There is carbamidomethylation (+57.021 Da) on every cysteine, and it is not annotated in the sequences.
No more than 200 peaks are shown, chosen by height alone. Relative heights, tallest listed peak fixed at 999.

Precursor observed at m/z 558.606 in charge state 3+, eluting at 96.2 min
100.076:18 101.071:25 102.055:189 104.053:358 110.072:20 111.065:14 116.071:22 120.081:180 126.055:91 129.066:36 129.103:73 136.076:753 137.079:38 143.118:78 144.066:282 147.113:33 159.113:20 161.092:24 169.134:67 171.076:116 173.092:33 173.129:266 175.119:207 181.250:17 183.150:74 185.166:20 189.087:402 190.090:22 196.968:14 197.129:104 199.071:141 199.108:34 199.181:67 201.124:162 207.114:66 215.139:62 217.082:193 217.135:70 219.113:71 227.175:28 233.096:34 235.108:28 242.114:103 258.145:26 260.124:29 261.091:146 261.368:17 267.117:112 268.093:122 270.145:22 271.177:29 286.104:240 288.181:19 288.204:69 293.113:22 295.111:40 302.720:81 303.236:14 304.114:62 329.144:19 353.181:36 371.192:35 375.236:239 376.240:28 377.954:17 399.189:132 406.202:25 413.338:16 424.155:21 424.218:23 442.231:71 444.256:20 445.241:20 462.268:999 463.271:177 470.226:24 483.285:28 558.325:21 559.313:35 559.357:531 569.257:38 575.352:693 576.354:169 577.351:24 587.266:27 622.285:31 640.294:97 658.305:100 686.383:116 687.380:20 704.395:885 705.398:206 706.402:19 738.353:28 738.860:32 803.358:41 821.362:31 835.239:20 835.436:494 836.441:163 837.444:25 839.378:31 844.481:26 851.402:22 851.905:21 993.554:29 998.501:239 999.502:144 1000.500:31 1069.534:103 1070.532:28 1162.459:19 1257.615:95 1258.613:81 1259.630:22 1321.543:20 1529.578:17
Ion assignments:
imm(E)	102.055
imm(M)	104.053
imm(Y)	136.076
imm(Y) iso1	137.079
ST-CO internal	161.092
ST-H2O internal	171.076
TA internal	173.092
LS-CO internal	173.129
y1	175.119
ST internal	189.087
ST internal iso1	190.090
LS internal	201.124
AY-CO internal	207.114
ME-CO internal	233.096
AY internal	235.108
STA-H2O internal	242.114
STA internal	260.124
ME internal	261.091
YM-CO internal	267.117
y2-NH3	271.177
y5²⁺	288.181
y2	288.204
YM internal	295.111
y3	375.236
y3 iso1	376.240
YME internal	424.155
y4-H2O	444.256
y4-NH3	445.241
y4	462.268
y4 iso1	463.271
y5	575.352
y5 iso1	576.354
b5-H2O	587.266
b6-H2O	658.305
y6-H2O	686.383
y6-H2O iso1	687.380
y6	704.395
y6 iso1	705.398
y6 iso2	706.402
y13²⁺	738.353
y13²⁺ iso1	738.860
b7-H2O	821.362
y7	835.436
y7 iso1	836.441
y7 iso2	837.444
b7	839.378
y8	998.501
y8 iso1	999.502
y8 iso2	1000.500
y9	1069.534
y9 iso1	1070.532
y11	1257.615
y11 iso1	1258.613
Best hit: [Acetyl]-RSMSTAYMELSSLR
Posterior probability: 99%
Competing matches: none in contention
PTMs: acetylation on the N-terminus | Monoisotopic mass: 1672.7913 Da | Matched intensity: 69% | Bonds covered: 11 of 13 | Source protein: Immunoglobulin heavy variable 1-45 (IGHV1-45, A0A0A0MS14)

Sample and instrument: Material from Homo sapiens was analysed. Recorded for this sample: material: saliva; clinical group: healthy; fraction: 8. The spectra were recorded with HCD fragmentation.